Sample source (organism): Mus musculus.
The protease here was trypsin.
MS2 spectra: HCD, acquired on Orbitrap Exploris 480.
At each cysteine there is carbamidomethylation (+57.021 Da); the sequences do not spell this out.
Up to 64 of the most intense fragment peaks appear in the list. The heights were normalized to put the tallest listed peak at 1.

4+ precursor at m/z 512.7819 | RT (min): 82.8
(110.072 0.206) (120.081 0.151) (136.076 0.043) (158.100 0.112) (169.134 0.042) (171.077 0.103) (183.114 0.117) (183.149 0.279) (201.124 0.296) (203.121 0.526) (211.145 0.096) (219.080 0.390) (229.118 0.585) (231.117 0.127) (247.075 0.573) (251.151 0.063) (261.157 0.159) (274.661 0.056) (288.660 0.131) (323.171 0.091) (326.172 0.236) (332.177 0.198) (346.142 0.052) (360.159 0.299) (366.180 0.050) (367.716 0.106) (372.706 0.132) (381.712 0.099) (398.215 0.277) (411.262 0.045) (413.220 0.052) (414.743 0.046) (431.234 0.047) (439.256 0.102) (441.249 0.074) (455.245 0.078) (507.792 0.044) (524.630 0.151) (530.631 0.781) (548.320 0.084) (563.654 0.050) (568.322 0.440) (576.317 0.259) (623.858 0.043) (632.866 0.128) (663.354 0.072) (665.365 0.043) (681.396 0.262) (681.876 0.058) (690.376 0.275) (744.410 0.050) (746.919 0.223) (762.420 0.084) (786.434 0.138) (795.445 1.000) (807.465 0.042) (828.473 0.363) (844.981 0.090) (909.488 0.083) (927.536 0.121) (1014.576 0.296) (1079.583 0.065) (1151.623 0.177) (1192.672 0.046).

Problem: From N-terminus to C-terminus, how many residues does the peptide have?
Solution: Residue count: 19.

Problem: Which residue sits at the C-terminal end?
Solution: It is lysine (K).

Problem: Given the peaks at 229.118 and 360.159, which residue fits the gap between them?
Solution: Gap 131.041: methionine (M), residue mass 131.040.

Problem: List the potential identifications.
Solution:
* IDMVPIDLHSVFLGIHGGK | 0.99

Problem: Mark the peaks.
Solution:
y(3)	261.157
y(4)	398.215
y(6)	568.322
y(8)	828.473
y(8)++	414.743
y(9)	927.536
y(10)	1014.576
y(10)++	507.792
y(11)	1151.623
y(11)++	576.317
y(12)++	632.866
y(13)++	690.376
y(14)++	746.919
y(15)++	795.445
y(15)+++	530.631
y(16)++	844.981
y(16)+++	563.654
b(2)	229.118
b(3)	360.159
y(12)-H2O++	623.858
y(15)-H2O++	786.434
a(2)	201.124
int(PI-CO)	183.149
int(MV-CO)	203.121
int(PI)	211.145
int(DM-CO)	219.080
int(MV)	231.117
int(DM)	247.075
int(LH)	251.151
int(PID)	326.172
int(DMV)	346.142
int(DLH)	366.180
int(PIDL)	439.256
immonium H	110.072
immonium F	120.081